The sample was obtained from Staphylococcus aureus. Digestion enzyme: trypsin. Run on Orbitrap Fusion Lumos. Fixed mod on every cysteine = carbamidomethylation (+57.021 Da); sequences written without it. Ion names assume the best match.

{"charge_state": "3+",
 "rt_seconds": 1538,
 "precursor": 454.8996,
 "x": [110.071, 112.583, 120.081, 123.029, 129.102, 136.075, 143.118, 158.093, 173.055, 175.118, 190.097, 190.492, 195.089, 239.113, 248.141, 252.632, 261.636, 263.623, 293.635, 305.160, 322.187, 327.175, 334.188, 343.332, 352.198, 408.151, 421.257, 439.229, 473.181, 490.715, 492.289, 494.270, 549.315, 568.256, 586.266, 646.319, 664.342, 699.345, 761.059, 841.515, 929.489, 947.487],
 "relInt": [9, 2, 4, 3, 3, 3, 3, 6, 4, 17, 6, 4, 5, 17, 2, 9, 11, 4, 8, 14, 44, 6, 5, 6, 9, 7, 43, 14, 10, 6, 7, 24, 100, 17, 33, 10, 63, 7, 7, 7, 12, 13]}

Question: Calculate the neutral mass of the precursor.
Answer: M = (m/z − 1.00728) × 3 = 1361.677 Da.

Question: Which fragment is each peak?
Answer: y1+ = 175.118, y2+ = 322.187, y3+ = 421.257, y4+ = 492.289, y5+ = 549.315, y6+ = 664.342, b3+ = 352.198, b4+ = 439.229, b5+ = 586.266, b5++ = 293.635, b6+ = 699.345, y1-NH3+ = 158.093, y2-NH3+ = 305.160, y6-H2O+ = 646.319, y9-CH4SO+ = 947.487, b3-H2O+ = 334.188, b5-H2O+ = 568.256, internal DG = 173.055, internal TH = 239.113, internal THSM(ox) = 473.181, imm. H = 110.071, imm. F = 120.081

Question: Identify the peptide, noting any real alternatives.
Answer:
* ITHSM(ox)IDGAVFR [99%]

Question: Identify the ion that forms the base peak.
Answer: Identity of m/z 549.315: y5+ - the last 5 residues (GAVFR), charge 1+.